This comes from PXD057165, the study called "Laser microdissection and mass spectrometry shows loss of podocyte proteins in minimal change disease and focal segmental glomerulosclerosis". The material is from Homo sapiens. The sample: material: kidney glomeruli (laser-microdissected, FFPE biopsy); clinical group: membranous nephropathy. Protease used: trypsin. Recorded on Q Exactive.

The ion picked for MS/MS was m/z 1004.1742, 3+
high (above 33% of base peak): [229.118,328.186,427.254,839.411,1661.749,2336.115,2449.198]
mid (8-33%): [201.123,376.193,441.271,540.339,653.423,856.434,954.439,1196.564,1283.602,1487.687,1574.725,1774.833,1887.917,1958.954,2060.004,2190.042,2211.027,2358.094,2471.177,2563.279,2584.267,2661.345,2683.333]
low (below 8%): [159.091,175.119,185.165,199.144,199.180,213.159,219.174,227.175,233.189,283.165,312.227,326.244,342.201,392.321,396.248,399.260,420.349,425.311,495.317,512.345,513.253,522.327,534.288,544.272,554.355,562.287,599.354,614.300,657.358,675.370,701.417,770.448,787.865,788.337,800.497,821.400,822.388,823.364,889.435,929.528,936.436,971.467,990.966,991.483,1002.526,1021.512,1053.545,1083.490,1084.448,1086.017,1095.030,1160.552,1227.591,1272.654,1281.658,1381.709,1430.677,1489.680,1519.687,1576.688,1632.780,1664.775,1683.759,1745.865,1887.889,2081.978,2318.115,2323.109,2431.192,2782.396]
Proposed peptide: DLVVLLFETALLSSGFSLEDPQTHSNR plus a sodium ion in place of a proton (+21.982 Da), site not determined
P(correct): 90%
Neutral mass: 3009.501 Da
Fragment matches: y_1 = 175.119; internal LV-CO = 185.165; internal VV = 199.144; internal LL-CO = 199.180; a_2 = 201.123; internal LV = 213.159; internal LL = 227.175; b_2 = 229.118; internal LVV = 312.227; internal VLL = 326.244; b_3 = 328.186; y_3 = 376.193; a_4 = 399.260; internal LVVL = 425.311; b_4 = 427.254; a_5 = 512.345; y_4 = 513.253; b_5-H2O = 522.327; b_5 = 540.339; y_5 = 614.300; b_6 = 653.423; y_14 2+ = 787.865; b_7 = 800.497; y_7-H2O = 821.400; y_7-NH3 = 822.388; y_7 = 839.411; y_8-H2O = 936.436; y_8 = 954.439; y_18-NH3 2+ = 971.467; y_9 = 1083.490; y_10 = 1196.564; y_22-NH3 2+ = 1227.591; y_11 = 1283.602; y_12 = 1430.677; y_13 = 1487.687; y_14 = 1574.725; y_15 = 1661.749; y_16 = 1774.833; y_17 = 1887.917; y_18 = 1958.954; y_19 = 2060.004; y_20 = 2211.027; y_21 = 2358.094; y_22 = 2471.177; y_23 = 2584.267; y_24 = 2683.333; y_25 = 2782.396